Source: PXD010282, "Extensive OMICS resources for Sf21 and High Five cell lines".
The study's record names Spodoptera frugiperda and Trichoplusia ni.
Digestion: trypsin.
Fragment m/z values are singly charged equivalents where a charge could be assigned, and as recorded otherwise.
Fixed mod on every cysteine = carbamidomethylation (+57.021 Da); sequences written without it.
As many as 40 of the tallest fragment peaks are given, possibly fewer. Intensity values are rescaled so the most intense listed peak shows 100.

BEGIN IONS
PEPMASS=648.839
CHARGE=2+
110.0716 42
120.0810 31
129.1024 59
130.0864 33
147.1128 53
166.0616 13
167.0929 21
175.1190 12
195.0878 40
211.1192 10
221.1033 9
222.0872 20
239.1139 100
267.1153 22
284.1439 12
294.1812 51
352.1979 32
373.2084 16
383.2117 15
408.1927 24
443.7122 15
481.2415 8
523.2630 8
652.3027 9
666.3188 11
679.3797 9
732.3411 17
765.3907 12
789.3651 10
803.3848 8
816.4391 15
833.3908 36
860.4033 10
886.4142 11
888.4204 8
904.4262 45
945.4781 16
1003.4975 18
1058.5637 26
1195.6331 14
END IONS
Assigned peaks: y1 at 147.1128; y2 at 294.1812; y6 at 679.3797; y7 at 816.4391; y8 at 945.4781; y9 at 1058.5637; y10 at 1195.6331; b2 at 239.1139; b3 at 352.1979; b4 at 481.2415; b6 at 732.3411; b7 at 833.3908; b8 at 904.4262; b9 at 1003.4975; y1-H2O at 129.1024; y1-NH3 at 130.0864; b2-H2O at 221.1033; b7-H2O 2+ at 408.1927; b8-H2O at 886.4142; b8-H2O 2+ at 443.7122; a2 at 211.1192; imm H at 110.0716; imm F at 120.0810
Candidate: THLEHNTAVFK, 99%
Modified residues: none
Formula: C58H89N17O17
Share of listed intensity explained: 73%
Cleavages seen: 10 of 10
Measured neutral mass: 1295.663 Da
Stretches of unproven order: none